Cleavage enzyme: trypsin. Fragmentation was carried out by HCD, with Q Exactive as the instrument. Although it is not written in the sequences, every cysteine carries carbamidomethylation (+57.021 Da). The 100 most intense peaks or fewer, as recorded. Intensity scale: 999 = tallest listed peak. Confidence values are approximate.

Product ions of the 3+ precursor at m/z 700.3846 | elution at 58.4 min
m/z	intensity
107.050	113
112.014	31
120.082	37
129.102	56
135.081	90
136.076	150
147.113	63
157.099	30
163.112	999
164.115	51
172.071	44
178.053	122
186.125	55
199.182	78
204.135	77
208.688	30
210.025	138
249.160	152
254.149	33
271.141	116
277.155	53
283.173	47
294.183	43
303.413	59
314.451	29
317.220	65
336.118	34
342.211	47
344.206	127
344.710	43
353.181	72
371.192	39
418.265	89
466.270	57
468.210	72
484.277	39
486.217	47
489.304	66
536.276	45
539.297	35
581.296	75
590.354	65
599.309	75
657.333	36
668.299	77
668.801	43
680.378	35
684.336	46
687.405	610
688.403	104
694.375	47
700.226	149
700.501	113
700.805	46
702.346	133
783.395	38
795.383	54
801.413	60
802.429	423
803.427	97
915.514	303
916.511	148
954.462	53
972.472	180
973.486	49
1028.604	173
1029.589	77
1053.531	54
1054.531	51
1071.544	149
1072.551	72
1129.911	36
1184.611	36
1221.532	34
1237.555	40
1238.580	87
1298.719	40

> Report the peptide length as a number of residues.
Its length is 21 residues.

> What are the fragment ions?
  147.11 y1 +K
  204.14 y2 +G
  317.22 y3 +I
  418.27 y4 +T
  489.30 y5 +A
  590.35 y6 +T
  687.41 y7 +P
  344.21 y7^2
  802.43 y8 +D
  915.51 y9 +I
  1028.60 y10 +L
  1298.72 y13 +GNV
  277.16 b2 +LY
  702.35 b7
  801.41 b8 +V
  972.47 b10 +GN
  1071.54 b11 +V
  129.10 y1-18
  186.13 y2-18
  684.34 b7-18
  783.40 b8-18
  954.46 b10-18
  1053.53 b11-18
  249.16 a2
  694.38 precursor-18^3
  157.10 internal-GV
  172.07 internal-GN
  254.15 internal-PGV
  271.14 internal-VGN
  336.12 internal-YDG
  371.19 internal-PTAT
  484.28 internal-PTATI
  136.08 Imm-Y
  344.71 y7^2+i
  688.40 y7+i
  803.43 y8+i
  916.51 y9+i
  1054.53 b11-18+i
  1072.55 b11+i

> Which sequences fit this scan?
LYDGPGVVGNVLIDPTATIGK (firm, 99%)

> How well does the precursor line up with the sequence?
Calculation gives m/z 700.3843, hence an error of +0.5 ppm.